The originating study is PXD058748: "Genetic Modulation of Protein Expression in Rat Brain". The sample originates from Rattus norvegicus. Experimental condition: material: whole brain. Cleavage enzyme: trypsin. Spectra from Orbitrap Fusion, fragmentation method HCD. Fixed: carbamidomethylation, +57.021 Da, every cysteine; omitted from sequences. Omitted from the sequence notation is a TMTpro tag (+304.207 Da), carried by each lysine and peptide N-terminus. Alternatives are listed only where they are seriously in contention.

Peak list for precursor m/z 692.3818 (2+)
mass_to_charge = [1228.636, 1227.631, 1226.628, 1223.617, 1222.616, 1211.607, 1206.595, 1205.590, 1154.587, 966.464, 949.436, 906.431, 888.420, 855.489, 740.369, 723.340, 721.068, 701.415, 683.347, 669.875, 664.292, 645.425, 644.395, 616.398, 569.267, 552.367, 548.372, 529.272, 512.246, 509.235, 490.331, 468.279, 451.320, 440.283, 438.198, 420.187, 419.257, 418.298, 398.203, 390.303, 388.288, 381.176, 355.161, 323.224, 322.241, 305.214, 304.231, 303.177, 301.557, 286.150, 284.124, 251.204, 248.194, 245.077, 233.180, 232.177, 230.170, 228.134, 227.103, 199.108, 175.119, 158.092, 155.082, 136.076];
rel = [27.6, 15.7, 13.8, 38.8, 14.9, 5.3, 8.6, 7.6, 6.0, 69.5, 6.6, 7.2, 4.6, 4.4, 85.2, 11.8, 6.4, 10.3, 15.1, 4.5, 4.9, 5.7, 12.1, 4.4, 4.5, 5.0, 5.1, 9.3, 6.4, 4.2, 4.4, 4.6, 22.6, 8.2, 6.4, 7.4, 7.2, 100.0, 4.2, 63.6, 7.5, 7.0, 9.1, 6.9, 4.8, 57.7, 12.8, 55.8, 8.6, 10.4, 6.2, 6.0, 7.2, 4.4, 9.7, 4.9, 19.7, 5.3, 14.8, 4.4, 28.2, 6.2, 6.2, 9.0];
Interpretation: LPEGPGPEQR, firm
PTMs: only the fixed ones | Monoisotopic mass: 1382.7479 Da | Mass error: +0.9 ppm | Share of listed intensity explained: 64% | Cleavages seen: 6 of 9 | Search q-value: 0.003 | Protein's organism: Rattus norvegicus | Observed mass: 1382.749 Da | Residues the ladder does not order: P2-E3, P5-G6, P7-E8
Ions assigned:
175.119,y1
303.177,y2
529.272,y4
683.347,y6
740.369,y7
966.464,y9
418.298,b1
644.395,b3
701.415,b4
855.489,b6
158.092,y1-NH3
286.150,y2-NH3
512.246,y4-NH3
569.267,y5-NH3
723.340,y7-NH3
949.436,y9-NH3
390.303,a1
616.398,a3
155.082,GP internal
199.108,PE-CO internal
227.103,PE internal
284.124,PEG internal
355.161,PEQ internal
381.176,PEGP internal
438.198,PEGPG internal
509.235,PGPEQ internal
305.214,tag ion